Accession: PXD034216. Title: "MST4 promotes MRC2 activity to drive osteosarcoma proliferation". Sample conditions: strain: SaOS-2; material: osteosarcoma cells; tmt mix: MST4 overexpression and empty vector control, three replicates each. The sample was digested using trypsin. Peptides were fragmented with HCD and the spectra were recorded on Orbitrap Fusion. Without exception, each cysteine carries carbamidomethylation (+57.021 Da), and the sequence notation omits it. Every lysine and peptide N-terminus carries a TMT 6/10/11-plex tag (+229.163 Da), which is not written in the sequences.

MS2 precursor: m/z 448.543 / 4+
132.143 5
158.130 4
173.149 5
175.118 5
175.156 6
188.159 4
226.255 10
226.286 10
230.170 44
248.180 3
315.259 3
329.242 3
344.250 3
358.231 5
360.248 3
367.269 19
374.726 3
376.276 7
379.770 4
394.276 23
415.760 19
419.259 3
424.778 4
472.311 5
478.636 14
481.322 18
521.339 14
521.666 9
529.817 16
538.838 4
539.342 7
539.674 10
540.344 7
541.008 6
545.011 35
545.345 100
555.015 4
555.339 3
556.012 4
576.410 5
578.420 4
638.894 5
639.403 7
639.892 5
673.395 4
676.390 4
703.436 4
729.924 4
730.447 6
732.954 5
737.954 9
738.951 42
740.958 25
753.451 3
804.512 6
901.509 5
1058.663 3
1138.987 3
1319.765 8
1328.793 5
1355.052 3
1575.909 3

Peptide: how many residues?
A total of 7 residues.

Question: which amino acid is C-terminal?
K (lysine).

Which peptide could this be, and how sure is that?
QKDLDKK
Chance of being right: 0.99

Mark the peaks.
376.276 y1 +K
367.269 y2²⁺ +K
424.778 y3²⁺ +D
481.322 y4²⁺ +L
538.838 y5²⁺ +D
358.231 b1 +Q
415.760 b3²⁺ +KD
472.311 b4²⁺ +L
529.817 b5²⁺ +D
1058.663 y5-H2O
230.170 intact tag

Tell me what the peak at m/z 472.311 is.
It is b4²⁺ at m/z 472.311: the first 4 residues (QKDL), charge 2+.

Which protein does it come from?
AP-1 complex-associated regulatory protein (AP1AR, Q63HQ0), residues 84 to 90.

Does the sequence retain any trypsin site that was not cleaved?
The missed-cleavage count is 2, with no cut after K2 and K6.